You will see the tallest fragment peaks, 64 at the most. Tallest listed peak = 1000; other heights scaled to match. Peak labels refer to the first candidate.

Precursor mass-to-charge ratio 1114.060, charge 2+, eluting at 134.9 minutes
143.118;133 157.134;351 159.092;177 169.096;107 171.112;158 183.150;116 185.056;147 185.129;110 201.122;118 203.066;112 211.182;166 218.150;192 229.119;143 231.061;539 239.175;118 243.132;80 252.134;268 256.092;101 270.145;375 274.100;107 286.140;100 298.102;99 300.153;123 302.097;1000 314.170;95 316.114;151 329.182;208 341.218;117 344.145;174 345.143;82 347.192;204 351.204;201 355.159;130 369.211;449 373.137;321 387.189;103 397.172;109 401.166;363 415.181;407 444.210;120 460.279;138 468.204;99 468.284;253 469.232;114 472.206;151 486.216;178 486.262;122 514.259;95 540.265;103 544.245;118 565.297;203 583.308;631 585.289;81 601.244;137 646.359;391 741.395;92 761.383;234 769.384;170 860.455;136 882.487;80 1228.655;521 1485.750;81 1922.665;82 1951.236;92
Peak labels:
ion	m/z
internal N[Deamidated]DA	302.097
internal PATVVD	583.308
y11	1228.655
internal VPAT	369.211
b4	415.181
y5	646.359
internal PAT	270.145
internal N[Deamidated]DAV	401.166
a2	157.134
internal PAT-H2O	252.134
internal PATVV	468.284
y6	761.383
y3-H2O	329.182
y3	347.192
y2	218.150
b5	486.216
W immonium	159.092
internal LN[Deamidated]D	344.145
internal EAD	316.114
y4	460.279
y7	860.455
b3	300.153
y2-NH3	201.122
b2	185.129
b4-H2O	397.172
a4	387.189
internal DAV	286.140
b5-H2O	468.204
internal EAD-H2O	298.102
internal VVD	314.170
b6	585.289
Best hit: ALN[Deamidated]DAVEADVPATVVDWLEAK [confident]
Mods: deamidation on N3
Theoretical neutral mass: 2226.1056 Da
Matched intensity: 63%
Bond coverage: 12 of 20
Source protein: Lysine biosynthesis protein LysX (lysX, A0A558G954)
Position in protein: 259-279
Taxon: Haloferax volcanii
Precursor neutral mass: 2226.105 Da
Order not shown by the fragments: A1-L2, E7-V10, P11-V14, A20-K21

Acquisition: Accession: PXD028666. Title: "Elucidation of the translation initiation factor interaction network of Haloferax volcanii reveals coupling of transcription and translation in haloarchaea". The specimen is from Haloferax volcanii. Cleaved with trypsin. The mass spectrometer used was LTQ Orbitrap Velos, with HCD as the fragmentation method.